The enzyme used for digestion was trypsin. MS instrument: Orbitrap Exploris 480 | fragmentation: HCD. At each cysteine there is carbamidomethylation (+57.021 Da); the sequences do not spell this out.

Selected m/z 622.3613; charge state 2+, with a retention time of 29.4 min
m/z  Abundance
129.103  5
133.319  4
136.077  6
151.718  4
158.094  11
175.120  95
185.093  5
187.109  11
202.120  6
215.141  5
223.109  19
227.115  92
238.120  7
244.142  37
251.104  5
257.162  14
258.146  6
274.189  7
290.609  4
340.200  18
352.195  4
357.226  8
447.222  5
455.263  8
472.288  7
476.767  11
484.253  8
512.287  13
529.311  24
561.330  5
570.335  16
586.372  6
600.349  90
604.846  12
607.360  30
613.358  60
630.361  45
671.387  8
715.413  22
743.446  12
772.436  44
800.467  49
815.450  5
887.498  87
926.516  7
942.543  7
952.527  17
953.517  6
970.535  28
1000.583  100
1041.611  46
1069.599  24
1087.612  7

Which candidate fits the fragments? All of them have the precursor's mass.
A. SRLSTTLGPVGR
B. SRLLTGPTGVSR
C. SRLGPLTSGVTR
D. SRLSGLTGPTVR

The answer is D.

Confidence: very high, 99%
Peak assignments: 1000.58 y10, 175.12 y1, 227.12 b2-NH3, 887.50 y9, 613.36 precursor-H2O++, 800.47 y8, 1041.61 a11, 630.36 y6, 772.44 b8, 244.14 b2, 970.54 b10, 529.31 y5, 1069.60 b11, 715.41 b7, 340.20 b3-NH3, 952.53 b10-H2O, 570.34 y11-NH3++, 257.16 y2-NH3, 512.29 y5-NH3, 743.45 y7, 476.77 b10-H2O++, 158.09 y1-NH3, 455.26 y4-NH3, 484.25 b5-NH3, 357.23 b3, 274.19 y2, 942.54 a10, 472.29 y4, 953.52 b10-NH3, 258.15 internal-LSG, 215.14 internal-LT